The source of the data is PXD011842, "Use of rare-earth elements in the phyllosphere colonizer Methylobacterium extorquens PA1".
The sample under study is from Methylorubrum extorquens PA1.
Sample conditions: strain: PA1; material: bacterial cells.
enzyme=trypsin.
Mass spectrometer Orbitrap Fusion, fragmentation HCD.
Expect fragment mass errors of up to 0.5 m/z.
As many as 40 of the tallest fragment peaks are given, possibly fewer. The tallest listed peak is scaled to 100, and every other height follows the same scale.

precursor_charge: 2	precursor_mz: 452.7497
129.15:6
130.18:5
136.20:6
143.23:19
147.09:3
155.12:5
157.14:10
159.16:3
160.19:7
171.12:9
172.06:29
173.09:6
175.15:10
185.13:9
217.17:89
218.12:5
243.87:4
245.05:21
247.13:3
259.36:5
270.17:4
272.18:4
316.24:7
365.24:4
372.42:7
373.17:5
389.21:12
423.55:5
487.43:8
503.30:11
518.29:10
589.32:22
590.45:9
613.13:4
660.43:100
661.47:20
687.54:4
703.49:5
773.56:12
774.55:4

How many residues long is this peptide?
It contains 8 residues.

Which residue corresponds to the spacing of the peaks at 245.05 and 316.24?
Measured gap 71.19 versus residue mass 71.04: a match to alanine (A).

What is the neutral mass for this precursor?
903.485 Da, i.e. (m/z − 1.00728) × 2.

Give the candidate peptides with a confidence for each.
MLAAEITR
Conf.: 0.99

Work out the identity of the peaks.
mz,ion
660.43,y6
217.17,a2
589.32,y5
245.05,b2
661.47,y6 iso1
389.21,y3
773.56,y7
518.29,y4
157.14,y1-H2O
175.15,y1
590.45,y5 iso1
316.24,b3
774.55,y7 iso1

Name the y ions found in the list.
y1, y3, y4, y5, y6 and y7.

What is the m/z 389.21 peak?
You are looking at y3 at m/z 389.21, which corresponds to the last 3 residues (ITR), charge 1+.

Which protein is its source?
GTPase Era (era, A0A1P8QUH7), residues 216 to 223.

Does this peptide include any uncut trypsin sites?
No.